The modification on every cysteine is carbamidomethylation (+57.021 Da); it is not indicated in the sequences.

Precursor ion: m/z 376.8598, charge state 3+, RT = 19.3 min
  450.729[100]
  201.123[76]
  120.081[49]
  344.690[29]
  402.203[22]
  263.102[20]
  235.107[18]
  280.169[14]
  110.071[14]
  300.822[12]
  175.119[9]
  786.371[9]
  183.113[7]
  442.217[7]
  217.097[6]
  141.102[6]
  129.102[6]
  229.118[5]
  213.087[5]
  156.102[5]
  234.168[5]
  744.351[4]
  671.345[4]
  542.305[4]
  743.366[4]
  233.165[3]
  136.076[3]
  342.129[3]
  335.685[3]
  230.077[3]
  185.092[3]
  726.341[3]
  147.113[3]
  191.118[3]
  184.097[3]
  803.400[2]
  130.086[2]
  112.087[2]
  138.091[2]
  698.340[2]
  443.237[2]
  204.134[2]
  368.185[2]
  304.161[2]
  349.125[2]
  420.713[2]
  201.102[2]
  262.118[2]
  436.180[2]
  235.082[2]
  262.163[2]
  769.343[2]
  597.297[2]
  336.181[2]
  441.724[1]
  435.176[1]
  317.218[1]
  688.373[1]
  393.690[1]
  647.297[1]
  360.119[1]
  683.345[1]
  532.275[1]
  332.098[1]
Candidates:
1. DLPDEVRER (99%)
Mods: none | Calculated monoisotopic mass: 1127.5571 Da | Share of listed intensity explained: 62% | Bond coverage: 6 of 8 | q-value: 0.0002 | Protein match: Serine/threonine-protein phosphatase 6 regulatory subunit 3 (PPP6R3, Q5H9R7) | Neutral mass: 1127.558 Da | Order taken from the database: D1-L2, V6-R7
Annotation:
- immonium R-NH3, 112.087
- y1, 175.119
- int(PD-CO), 185.092
- a2, 201.123
- int(PD), 213.087
- b2, 229.118
- y4^2+, 280.169
- y7^3+, 300.822
- y2, 304.161
- y5-H2O^2+, 335.685
- int(PDE), 342.129
- y5^2+, 344.690
- y6-NH3^2+, 393.690
- y6^2+, 402.203
- y7-H2O^2+, 441.724
- y7-NH3^2+, 442.217
- y3-NH3, 443.237
- y7^2+, 450.729
- y4-NH3, 542.305
- int(PDEVR), 597.297
- y5-NH3, 671.345
- y5, 688.373
- int(PDEVRE), 726.341
- y6-NH3, 786.371
- y6, 803.400

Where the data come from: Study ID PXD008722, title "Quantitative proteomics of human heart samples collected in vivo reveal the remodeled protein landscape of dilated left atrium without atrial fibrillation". Species of origin: Homo sapiens. Conditions of this sample: material: right atrium biopsy; clinical group: mitral valve regurgitation; fraction: 6. The digesting enzyme was trypsin. Setup: Q Exactive, HCD.